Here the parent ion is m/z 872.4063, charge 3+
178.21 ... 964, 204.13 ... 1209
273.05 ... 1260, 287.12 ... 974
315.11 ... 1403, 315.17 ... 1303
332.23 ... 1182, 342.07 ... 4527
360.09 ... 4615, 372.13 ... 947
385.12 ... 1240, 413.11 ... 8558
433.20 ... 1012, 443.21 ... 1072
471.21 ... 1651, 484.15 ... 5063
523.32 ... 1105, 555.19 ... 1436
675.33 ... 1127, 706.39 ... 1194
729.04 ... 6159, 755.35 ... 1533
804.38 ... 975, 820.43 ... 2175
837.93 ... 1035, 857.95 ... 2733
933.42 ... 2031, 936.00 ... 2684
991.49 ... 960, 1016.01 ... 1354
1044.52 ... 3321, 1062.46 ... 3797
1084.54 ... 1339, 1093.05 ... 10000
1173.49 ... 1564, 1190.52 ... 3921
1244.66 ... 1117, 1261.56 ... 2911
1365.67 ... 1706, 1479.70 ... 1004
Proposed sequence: C[Pyro-carbamidomethyl]ESAPGC[Carbamidomethyl]GVWQRPVIDNPNYKGK (prob. 75%)
Observed mass: 2614.197 Da
What each peak is:
mz,ion
204.13,y2 +GK
332.23,y3 +K
706.39,y6 +PNY
820.43,y7 +N
1244.66,y11
857.95,y14^2 +WQR
936.00,y16^2 +GV
1016.01,y17^2 +C[Carbamidomethyl]
1044.52,y18^2 +G
1093.05,y19^2 +P
273.05,b2 +C[Pyro-carbamidomethyl]E
360.09,b3 +S
1084.54,y19-NH3^2
342.07,b3-H2O
413.11,b4-H2O
315.11,int PGC[Carbamidomethyl]
372.13,int PGC[Carbamidomethyl]G

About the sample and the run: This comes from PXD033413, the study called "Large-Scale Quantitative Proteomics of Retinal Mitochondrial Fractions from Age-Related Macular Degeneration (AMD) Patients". Organism(s): Homo sapiens. Sample conditions: material: retinal pigment epithelium, organelle-enriched fraction; clinical group: no AMD (Minnesota Grading System stage 1). The peptides result from digestion with trypsin. Acquisition was done on Orbitrap Fusion Lumos.